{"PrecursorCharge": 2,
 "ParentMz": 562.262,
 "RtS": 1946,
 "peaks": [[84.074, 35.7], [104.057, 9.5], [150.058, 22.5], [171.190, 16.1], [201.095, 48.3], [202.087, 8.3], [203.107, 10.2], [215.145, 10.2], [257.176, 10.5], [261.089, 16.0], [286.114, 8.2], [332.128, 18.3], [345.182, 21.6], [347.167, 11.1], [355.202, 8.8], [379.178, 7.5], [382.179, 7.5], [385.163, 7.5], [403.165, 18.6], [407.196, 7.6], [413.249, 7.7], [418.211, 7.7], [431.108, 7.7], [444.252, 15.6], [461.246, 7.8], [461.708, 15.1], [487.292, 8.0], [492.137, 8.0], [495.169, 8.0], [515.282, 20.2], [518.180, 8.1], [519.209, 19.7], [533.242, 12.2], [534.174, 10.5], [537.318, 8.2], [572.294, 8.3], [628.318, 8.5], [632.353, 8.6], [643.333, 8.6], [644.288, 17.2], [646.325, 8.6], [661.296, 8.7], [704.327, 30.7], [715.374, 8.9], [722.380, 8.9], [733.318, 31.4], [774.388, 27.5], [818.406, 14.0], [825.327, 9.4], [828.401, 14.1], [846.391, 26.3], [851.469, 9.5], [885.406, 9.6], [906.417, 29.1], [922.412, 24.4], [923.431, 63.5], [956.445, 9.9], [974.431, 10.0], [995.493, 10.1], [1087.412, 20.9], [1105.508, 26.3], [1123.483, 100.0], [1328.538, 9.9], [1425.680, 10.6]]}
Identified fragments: y8 at 923.431 | b7 at 733.318 | y6-NH3 at 704.327 | y7-H2O at 774.388 | y1 at 150.058 | b4 at 403.165 | b3 at 332.128 | y2-NH3 at 261.089 | b9-H2O at 956.445 | internal MAKS at 418.211
Putative IDs:
1. AEMAKSDLQM 99%
Calculated monoisotopic mass: 1122.5049 Da
Share of listed intensity explained: 24%
Bonds covered: 5 of 9
From protein: Probable rRNA-processing protein EBP2 (EBNA1BP2, Q99848)
Protein positions: 138-147
Stretches of unproven order: A1-E2, K5-D7, L8-Q9

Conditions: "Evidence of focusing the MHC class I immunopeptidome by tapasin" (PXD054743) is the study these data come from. The analysed material came from Homo sapiens. Sample details: strain: LCL 721.220; material: B-lymphoblast cell line; genotype: HLA-B*44:05 with tapasin; extract: MHC class I immunoaffinity purified peptides, acid eluted; fraction: 1. Digestion protocol: none (no protease). Instrument | TripleTOF 5600.